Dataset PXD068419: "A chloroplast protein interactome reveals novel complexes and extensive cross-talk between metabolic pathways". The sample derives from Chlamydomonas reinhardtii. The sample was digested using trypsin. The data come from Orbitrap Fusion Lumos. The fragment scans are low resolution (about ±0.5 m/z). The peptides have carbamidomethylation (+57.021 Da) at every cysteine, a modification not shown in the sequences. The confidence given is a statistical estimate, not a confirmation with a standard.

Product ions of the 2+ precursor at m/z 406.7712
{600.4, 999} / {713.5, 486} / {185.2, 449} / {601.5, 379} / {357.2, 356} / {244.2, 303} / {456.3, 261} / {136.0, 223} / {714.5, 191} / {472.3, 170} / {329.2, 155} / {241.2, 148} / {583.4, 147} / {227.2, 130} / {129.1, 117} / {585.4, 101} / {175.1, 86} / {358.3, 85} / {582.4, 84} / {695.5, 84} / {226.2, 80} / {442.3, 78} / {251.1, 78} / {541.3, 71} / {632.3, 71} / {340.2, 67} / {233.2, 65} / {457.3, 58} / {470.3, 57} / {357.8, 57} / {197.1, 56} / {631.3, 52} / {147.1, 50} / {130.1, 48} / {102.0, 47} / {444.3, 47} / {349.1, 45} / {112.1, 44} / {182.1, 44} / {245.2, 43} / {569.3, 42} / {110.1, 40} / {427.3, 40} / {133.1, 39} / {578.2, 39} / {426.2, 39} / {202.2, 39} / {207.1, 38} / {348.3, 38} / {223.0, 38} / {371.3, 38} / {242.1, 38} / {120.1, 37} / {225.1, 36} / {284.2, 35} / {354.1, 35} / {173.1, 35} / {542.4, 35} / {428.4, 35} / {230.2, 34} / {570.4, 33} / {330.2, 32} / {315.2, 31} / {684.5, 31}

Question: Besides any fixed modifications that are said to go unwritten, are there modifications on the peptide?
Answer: Negative.

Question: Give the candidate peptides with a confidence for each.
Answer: VISRIPK (99%)

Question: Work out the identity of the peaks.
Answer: y5 600.4 | y6 713.5 | a2 185.2 | y5 13C 601.5 | y3 357.2 | y2 244.2 | b4 456.3 | y6 13C 714.5 | y5-NH3 583.4 | y2-NH3 227.2 | y1-H2O 129.1 | y5-H2O 582.4 | y6-H2O 695.5 | y2-H2O 226.2 | y3-NH3 340.2 | b4 13C 457.3 | y1 147.1 | b5 569.3

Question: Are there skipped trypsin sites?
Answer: Missed sites: 1, after R4.

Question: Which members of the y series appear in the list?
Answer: y1, y2, y3, y5 and y6.

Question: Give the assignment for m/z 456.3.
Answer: The identity of the m/z 456.3 peak is b4: the first 4 residues (VISR), charge 1+.

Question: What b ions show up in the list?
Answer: b4 and b5.